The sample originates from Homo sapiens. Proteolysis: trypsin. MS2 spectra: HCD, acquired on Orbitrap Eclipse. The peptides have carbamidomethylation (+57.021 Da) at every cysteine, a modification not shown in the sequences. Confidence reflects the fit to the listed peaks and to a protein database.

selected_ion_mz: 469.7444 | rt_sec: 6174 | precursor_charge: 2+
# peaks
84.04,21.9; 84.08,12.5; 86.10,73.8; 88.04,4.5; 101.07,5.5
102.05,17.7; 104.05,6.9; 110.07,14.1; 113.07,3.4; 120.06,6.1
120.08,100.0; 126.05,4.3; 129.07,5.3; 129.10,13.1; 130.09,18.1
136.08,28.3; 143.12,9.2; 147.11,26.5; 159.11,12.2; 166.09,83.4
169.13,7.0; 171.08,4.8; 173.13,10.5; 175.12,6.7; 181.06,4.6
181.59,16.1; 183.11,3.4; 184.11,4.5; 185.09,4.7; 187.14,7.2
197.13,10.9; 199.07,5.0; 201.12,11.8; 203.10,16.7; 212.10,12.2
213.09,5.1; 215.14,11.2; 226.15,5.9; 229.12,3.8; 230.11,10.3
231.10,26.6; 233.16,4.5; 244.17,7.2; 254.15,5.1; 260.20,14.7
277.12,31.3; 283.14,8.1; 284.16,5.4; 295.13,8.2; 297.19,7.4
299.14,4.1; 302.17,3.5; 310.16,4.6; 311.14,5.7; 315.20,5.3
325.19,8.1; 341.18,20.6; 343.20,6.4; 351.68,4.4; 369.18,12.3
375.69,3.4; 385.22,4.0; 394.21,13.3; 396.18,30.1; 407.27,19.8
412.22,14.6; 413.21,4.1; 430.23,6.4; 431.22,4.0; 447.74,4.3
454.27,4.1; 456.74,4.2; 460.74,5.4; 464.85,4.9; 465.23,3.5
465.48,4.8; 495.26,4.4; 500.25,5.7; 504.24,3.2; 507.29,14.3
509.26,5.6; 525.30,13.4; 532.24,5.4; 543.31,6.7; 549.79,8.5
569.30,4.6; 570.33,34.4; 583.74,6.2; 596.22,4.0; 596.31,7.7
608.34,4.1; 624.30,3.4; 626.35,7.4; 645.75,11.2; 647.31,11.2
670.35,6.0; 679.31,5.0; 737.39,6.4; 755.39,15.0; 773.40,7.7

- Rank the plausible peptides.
  1. AGTLSITEF	99%

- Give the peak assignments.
  84.04: imm E-H2O, 86.10: imm L/I, 101.07: a2+, 102.05: imm E, 120.08: imm F, 129.07: b2+, 166.09: y1+, 212.10: b3-H2O+, 230.11: b3+, 277.12: y2-H2O+, 284.16: int(TLS-H2O), 295.13: y2+, 302.17: int(TLS), 315.20: a4+, 325.19: b4-H2O+, 343.20: b4+, 396.18: y3+, 412.22: b5-H2O+, 430.23: b5+, 460.74: p-H2O++, 509.26: y4+, 525.30: b6-H2O+, 543.31: b6+, 626.35: b7-H2O+, 755.39: b8-H2O+, 773.40: b8+

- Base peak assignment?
  For m/z 120.08, the assignment is imm F: the immonium ion of phenylalanine.

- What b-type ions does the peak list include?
  b2, b3, b4, b5, b6 and b8.

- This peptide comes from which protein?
  Plectin (PLEC, Q15149), residues 4361 to 4369.

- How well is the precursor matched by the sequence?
  A theoretical m/z of 469.7451 puts the error at -1.5 ppm.